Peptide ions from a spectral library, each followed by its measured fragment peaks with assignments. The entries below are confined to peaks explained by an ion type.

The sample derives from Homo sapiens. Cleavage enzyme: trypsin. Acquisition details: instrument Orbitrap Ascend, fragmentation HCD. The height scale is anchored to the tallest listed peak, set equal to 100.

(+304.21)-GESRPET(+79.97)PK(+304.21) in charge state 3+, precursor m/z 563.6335
305.214: 4 [tag ion]
367.709: 7 [b4^2]
451.319: 6 [y1]
480.757: 6 [b6^2]
491.279: 8 [b2]
522.275: 89 [b7-98^2]
530.974: 100 [precursor-98^3]
548.373: 49 [y2]
550.824: 4 [y7-98^2]
557.630: 5 [precursor-18^3]
631.409: 3 [y3-98]
1043.543: 5 [b7-98]
ID confidence: 99%